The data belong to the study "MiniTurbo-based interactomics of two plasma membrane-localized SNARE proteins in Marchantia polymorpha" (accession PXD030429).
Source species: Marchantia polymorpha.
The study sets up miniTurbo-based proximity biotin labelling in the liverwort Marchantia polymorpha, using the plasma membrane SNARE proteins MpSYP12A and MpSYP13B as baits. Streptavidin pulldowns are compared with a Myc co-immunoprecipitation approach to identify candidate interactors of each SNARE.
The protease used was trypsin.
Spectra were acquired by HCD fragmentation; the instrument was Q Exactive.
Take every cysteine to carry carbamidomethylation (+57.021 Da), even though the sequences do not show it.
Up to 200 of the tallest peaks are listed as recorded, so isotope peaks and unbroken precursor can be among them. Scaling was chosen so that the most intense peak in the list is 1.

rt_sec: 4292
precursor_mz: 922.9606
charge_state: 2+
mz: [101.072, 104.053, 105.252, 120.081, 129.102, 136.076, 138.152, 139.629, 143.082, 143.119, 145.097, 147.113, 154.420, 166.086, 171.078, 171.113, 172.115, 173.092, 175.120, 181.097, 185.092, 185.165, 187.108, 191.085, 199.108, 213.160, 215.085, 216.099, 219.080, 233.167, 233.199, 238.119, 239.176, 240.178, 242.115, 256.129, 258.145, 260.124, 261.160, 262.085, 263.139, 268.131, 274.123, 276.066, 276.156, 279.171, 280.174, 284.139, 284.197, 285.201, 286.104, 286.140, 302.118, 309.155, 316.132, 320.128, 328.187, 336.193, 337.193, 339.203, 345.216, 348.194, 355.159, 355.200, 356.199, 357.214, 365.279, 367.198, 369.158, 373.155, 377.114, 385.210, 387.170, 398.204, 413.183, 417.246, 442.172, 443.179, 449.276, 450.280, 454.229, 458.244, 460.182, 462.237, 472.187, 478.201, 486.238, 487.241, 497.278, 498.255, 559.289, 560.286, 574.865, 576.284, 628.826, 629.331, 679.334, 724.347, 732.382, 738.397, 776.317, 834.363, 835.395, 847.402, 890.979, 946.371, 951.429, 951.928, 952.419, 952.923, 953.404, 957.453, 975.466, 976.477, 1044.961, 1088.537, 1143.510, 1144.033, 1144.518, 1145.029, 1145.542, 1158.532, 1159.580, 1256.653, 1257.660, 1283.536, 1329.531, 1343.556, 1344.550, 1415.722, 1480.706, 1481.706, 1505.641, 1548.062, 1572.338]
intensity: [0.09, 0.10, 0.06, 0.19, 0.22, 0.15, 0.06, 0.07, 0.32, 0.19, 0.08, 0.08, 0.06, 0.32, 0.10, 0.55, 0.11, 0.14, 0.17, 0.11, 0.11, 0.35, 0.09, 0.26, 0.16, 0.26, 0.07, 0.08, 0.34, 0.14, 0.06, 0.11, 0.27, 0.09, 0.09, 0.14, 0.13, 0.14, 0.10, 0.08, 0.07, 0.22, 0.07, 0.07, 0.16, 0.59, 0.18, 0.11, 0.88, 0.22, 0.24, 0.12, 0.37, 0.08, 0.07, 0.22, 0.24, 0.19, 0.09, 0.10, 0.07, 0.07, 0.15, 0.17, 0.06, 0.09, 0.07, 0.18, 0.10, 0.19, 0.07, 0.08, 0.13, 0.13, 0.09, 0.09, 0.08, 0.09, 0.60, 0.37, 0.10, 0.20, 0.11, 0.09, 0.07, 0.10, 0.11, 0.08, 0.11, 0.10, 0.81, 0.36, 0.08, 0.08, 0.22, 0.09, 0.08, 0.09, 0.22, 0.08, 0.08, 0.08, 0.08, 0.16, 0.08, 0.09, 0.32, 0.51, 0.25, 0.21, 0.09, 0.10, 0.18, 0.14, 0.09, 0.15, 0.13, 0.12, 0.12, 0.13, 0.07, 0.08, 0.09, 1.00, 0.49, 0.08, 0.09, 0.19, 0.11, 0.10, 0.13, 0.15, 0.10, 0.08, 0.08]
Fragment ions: 1256.653 -> y11; 1257.660 -> y11 isotope; 185.165 -> a2; 213.160 -> b2; 328.187 -> b3; 732.382 -> y6; 628.826 -> y11++; 975.466 -> y8; 175.120 -> y1; 847.402 -> y7; 1088.537 -> y9; 976.477 -> y8 isotope; 957.453 -> y8-H2O; 1159.580 -> y10; 101.072 -> immonium Q; 417.246 -> y3; 629.331 -> y11++ isotope
Candidates: {"LVDCTPALQDSEVLER": "99%"}
PTMs: only the fixed ones
Molecular formula: C77H129N21O29S
Calculated monoisotopic mass: 1843.8986 Da
Explained intensity: 18%
Backbone bonds with an ion: 10 of 15
Measured neutral mass: 1843.907 Da